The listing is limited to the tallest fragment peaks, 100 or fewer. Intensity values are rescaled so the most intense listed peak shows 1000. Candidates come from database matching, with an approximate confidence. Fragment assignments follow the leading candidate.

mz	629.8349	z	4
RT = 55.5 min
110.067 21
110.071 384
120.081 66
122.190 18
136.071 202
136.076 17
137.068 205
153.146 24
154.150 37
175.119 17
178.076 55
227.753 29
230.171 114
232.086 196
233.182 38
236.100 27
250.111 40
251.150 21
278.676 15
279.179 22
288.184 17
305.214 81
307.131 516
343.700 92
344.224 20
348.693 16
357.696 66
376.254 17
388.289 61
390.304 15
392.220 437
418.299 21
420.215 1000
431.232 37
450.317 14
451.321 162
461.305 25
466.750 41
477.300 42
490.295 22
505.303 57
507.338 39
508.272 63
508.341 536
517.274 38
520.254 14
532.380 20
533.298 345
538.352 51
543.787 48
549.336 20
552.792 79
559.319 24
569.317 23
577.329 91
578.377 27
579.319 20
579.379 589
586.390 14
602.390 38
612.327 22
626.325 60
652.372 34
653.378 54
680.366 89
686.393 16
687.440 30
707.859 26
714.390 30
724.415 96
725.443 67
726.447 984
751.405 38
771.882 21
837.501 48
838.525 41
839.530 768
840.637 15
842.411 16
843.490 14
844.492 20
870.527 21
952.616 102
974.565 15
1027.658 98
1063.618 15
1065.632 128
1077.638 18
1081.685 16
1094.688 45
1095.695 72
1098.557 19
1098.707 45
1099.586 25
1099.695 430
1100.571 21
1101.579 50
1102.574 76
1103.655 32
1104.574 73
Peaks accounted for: 451.321 is y_1 +K(+304.21), 538.352 is y_2 +S, 653.378 is y_3 +D, 724.415 is y_4 +A, 837.501 is y_5 +L, 974.565 is y_6 +H, 376.254 is b_1 +(+304.21)-A, 490.295 is b_2 +N, 577.329 is b_3 +S, 714.390 is b_4 +H, 357.696 is b_4^2+, 431.232 is b_5^2+ +F, 466.750 is b_6^2+ +A, 517.274 is b_7^2+ +T, 1104.574 is b_8 +A, 552.792 is b_8^2+, 626.325 is b_9^2+ +F, 707.859 is b_10^2+ +Y, 771.882 is b_11^2+ +Q, 559.319 is b_3-18, 348.693 is b_4-18^2+, 508.272 is b_7-18^2+, 543.787 is b_8-18^2+, 549.336 is a_3, 686.393 is a_4, 110.071 is imm(H), 120.081 is imm(F), 136.076 is imm(Y), 305.214 is cleaved tag
Peptide: (+304.21)-ANSHFATAFYQHLADSK(+304.21), 99%
Modified residues: a TMTpro tag on the N-terminus and a TMTpro tag on K17
Elemental formula: C102[13C]14H172N26[15N]4O32
Monoisotopic mass: 2515.3105 Da
Explained intensity: 17%
Bonds covered: 16 of 16
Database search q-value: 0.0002
Taxon: Bos taurus

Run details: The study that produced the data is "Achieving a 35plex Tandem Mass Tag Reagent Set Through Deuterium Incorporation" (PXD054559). The sample derives from Homo sapiens. Cell lysis in 8 M urea/EPPS, reduction (TCEP), alkylation (iodoacetamide), chloroform-methanol precipitation, Lys-C/trypsin digestion, TMTpro/TMTproD labelling with bridge channel, pooling, Sep-Pak desalting; Orbitrap Exploris 480 / Eclipse LC-MS/MS. Sample details: material: cells. The digestion used trypsin. Precursors were fragmented using HCD.